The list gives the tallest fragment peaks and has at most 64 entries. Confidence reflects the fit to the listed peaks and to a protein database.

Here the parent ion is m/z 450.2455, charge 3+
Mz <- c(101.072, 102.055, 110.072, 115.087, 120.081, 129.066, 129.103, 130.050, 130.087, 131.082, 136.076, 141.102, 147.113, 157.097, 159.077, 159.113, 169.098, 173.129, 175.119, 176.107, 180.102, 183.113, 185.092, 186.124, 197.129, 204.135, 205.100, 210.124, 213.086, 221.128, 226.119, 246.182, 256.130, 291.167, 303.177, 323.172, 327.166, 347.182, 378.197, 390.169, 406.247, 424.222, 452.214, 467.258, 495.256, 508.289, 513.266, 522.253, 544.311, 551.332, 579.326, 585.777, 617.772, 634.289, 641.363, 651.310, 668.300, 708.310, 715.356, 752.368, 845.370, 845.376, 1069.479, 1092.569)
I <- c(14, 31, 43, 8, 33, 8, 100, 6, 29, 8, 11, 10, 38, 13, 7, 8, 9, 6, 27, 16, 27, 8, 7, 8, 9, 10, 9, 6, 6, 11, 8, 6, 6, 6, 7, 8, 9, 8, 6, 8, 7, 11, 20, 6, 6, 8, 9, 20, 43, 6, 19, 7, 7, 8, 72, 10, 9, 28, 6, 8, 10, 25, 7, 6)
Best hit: AGKPPGAEPPSAAAK, 99%
PTMs: none
Monoisotopic mass: 1347.7147 Da
Mass error: +0.0 ppm
Bond coverage: 8 of 14
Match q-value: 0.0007
Protein match: Microtubule cross-linking factor 1 (MTCL1, Q9Y4B5)
Residues: 144-158
Species: Homo sapiens
Measured neutral mass: 1347.715 Da
Residues whose order the peaks leave open: A1-G2, P4-G6, P10-S11
Marked peaks: {"a2+": 101.072, "immonium E": 102.055, "b2+": 129.066, "y1-H2O+": 129.103, "y1-NH3+": 130.087, "y1+": 147.113, "b4-NH3++": 169.098, "int(PGA)": 226.119, "int(PSA)": 256.130, "int(PPGA)": 323.172, "int(PSAA)": 327.166, "int(PPSAA)": 424.222, "int(PPGAE)": 452.214, "b11++": 495.256, "b6+": 508.289, "y6+": 544.311, "a7+": 551.332, "b7+": 579.326, "y7+": 641.363, "y12+": 1092.569}

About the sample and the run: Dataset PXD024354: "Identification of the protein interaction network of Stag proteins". Sample species: Homo sapiens. Recorded for this sample: strain: HCT116 RAD21-mAID-mClover OsTIR1; material: chromatin-bound protein immunoprecipitate. Peptides were produced with trypsin as the protease. The measurements were made on Q Exactive. Charge deconvolution was applied to those fragments whose charge was readable.